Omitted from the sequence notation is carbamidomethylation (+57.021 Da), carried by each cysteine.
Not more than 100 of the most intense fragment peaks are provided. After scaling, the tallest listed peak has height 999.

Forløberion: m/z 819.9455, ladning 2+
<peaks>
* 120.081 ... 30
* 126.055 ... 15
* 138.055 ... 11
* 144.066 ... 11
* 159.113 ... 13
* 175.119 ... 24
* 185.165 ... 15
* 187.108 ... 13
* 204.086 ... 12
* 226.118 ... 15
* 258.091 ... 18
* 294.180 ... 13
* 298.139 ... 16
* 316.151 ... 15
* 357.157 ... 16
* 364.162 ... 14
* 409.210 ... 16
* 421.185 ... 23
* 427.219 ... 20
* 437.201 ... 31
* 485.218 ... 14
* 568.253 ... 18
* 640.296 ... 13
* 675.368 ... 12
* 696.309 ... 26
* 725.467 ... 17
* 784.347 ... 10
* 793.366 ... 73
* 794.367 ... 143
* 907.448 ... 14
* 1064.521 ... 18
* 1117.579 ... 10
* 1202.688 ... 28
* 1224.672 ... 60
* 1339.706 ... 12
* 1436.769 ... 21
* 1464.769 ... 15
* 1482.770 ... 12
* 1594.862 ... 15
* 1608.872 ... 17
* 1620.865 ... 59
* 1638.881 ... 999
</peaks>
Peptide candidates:
- SVLDTNLLAPAIFSR with a sodium ion in place of a proton (+21.982 Da); the site is not settled [weak, 40%]
Fragment annotation:
1638.88  precursor
437.20  b4
120.08  imm. F
1202.69  y11
175.12  y1
1436.77  a14
1464.77  b14
159.11  a2
187.11  b2
1339.71  y12
1117.58  b11

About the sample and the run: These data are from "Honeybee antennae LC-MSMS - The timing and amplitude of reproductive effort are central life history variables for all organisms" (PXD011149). Sampled organism(s): Apis mellifera. The protease used was trypsin. Mass spectrometer: Q Exactive.